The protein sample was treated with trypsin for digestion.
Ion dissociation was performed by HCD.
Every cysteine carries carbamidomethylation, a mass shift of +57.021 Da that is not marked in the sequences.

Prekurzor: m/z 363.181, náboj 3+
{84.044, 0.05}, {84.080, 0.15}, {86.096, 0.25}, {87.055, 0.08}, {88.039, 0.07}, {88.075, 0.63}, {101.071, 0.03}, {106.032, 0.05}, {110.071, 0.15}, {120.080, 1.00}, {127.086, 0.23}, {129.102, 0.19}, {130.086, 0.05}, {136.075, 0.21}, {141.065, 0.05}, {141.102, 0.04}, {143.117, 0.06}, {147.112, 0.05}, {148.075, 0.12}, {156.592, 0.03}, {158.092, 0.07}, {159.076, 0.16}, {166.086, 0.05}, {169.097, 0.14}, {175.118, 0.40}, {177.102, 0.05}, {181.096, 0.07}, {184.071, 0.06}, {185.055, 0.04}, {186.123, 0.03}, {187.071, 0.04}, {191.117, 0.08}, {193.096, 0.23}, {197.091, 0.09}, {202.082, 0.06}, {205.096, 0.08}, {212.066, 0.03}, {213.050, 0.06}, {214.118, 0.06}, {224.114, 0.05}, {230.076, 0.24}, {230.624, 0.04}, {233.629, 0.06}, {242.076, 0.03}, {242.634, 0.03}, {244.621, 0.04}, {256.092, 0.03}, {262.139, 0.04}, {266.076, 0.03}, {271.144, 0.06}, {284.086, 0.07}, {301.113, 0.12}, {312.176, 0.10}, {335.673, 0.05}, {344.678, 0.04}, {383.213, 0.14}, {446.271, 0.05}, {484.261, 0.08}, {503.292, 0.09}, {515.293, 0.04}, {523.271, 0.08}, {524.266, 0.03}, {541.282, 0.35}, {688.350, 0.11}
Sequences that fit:
1. VNDAFGTAHR: firm
Calculated monoisotopic mass: 1086.5207 Da | Matched intensity: 54% | Bond coverage: 7 of 9 | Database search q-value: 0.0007 | Measured neutral mass: 1086.521 Da | Order not shown by the fragments: V1-N2, D3-A4
Ions assigned: 87.055 N immonium, 88.039 D immonium, 110.071 H immonium, 120.080 F immonium, 141.065 internal GT-H2O, 156.592 y(2)++, 158.092 y(1)-NH3, 159.076 internal GT, 175.118 y(1), 177.102 internal FG-CO, 186.123 a(2), 187.071 internal DA, 197.091 b(2)-NH3, 202.082 internal ND-CO, 205.096 internal FG, 214.118 b(2), 230.076 internal ND, 233.629 y(4)-H2O++, 242.634 y(4)++, 262.139 y(5)-H2O++, 271.144 y(5)++, 301.113 internal NDA, 312.176 y(2), 335.673 y(6)-H2O++, 344.678 y(6)++, 383.213 y(3), 484.261 y(4), 523.271 y(5)-H2O, 541.282 y(5), 688.350 y(6)